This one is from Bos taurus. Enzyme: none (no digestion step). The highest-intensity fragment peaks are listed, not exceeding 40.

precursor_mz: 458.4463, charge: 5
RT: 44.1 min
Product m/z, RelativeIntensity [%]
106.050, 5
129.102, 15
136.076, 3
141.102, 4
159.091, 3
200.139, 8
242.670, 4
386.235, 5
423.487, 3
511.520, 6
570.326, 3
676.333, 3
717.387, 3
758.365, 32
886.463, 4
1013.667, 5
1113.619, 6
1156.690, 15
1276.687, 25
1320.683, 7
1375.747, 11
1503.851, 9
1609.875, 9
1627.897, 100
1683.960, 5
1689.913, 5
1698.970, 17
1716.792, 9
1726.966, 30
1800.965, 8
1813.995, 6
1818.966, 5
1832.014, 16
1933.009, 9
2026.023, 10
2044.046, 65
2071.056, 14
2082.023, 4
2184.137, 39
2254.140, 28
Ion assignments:
758.365 y6
886.463 y7
1113.619 y9
1276.687 y10
1375.747 y11
1503.851 y12
1689.913 y13
1818.966 y14
1933.009 y15
1627.897 b13
1800.965 y14-H2O
2044.046 y16-NH3
1609.875 b13-H2O
200.139 a2
136.076 imm(Y)
159.091 imm(W)
Match: NIQNEWKVYVKKPLDREE
Confidence: confident, 99%
Alternatives: none close
Mods: none | Molecular formula: C103H162N28O31 | Error: -0.4 ppm | From protein: FAT atypical cadherin 1 (FAT1, A0A3Q1M5W5) | Residues: 2971-2988 | Taxon: Bos taurus | Measured neutral mass: 2287.195 Da | Residues the ladder does not order: N1-Q3, V10-K11, L14-E18